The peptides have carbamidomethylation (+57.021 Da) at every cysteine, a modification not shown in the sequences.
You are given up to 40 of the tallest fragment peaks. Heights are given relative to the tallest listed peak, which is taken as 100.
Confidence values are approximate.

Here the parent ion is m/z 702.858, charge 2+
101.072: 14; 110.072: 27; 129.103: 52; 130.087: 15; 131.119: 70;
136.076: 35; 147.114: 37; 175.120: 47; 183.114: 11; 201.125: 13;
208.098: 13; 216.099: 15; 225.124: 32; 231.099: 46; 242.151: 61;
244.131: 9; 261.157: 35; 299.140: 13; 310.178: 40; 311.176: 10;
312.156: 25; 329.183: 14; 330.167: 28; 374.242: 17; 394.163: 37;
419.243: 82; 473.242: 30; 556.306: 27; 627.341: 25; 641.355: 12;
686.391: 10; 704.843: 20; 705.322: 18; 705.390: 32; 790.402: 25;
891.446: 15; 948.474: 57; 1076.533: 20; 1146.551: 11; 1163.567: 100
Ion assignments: [(175.120, "y1"), (419.243, "y3"), (556.306, "y4"), (627.341, "y5"), (790.402, "y6"), (891.446, "y7"), (948.474, "y8"), (1076.533, "y9"), (1163.567, "y10"), (242.151, "b2"), (329.183, "b3"), (225.124, "b2-NH3"), (311.176, "b3-H2O"), (312.156, "b3-NH3"), (216.099, "internal-QS"), (101.072, "Q immonium"), (110.072, "H immonium"), (136.076, "Y immonium")]
Ranked matches:
1. LQSQGTYAHPFR [near certain]
Elemental formula: C63H93N19O18
Monoisotopic mass: 1403.6946 Da
Backbone bonds with an ion: 9 of 11
Protein match: Mitochondrial thiamine pyrophosphate carrier 1 (CAALFM_C209510CA, Q59YC3)
Protein's organism: Candida albicans
Measured neutral mass: 1403.701 Da

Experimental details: In terms of species, the sample is from Candida albicans. Recorded for this sample: material: isolated mitochondria; extract: FASP trypsin digest. The proteins had been digested by trypsin. Measured on LTQ Orbitrap Elite (HCD).